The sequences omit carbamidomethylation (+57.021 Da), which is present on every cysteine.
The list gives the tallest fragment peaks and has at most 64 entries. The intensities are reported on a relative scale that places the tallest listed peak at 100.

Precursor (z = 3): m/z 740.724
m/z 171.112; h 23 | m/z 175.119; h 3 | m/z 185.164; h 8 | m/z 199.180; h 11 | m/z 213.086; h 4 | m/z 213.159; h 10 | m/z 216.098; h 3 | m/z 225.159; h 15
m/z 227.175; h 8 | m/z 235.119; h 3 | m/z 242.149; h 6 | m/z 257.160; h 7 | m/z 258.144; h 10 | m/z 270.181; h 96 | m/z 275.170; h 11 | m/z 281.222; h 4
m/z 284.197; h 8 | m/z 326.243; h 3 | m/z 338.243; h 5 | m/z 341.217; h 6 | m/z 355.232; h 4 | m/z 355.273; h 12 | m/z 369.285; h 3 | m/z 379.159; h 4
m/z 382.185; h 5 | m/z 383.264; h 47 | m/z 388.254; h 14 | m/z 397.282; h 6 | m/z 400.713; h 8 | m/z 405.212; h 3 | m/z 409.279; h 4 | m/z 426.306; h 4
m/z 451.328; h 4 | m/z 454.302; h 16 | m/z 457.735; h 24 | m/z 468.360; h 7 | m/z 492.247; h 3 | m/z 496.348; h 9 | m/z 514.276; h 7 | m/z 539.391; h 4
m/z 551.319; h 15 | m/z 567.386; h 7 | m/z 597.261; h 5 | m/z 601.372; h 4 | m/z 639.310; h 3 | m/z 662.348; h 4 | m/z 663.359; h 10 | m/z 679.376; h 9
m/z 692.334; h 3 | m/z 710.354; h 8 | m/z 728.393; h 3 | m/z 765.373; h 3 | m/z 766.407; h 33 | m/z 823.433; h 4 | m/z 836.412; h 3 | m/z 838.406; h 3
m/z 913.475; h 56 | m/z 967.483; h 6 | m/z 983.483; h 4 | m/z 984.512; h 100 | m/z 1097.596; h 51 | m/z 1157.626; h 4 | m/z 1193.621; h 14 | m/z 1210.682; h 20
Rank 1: (+26)-HAFPLAHNLPLFAFVNEEK (prob. 80%)
Neutral mass: 2219.150 Da
Annotated peaks: y6 at 765.373; y7 at 836.412; y8 at 983.483; y8²⁺ at 492.247; y10 at 1193.621; b2 at 235.119; b3 at 382.185; b6 at 663.359; b7²⁺ at 400.713; b8²⁺ at 457.735; b9²⁺ at 514.276; b13²⁺ at 728.393; y2-H2O at 258.144; y17-H2O²⁺ at 984.512

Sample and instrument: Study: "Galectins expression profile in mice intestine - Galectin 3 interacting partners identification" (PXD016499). Source species: Mus musculus. Sample details: strain: C57BL/6; material: jejunum enterocytes. Protein digestion was performed with trypsin. Fragmentation used: HCD.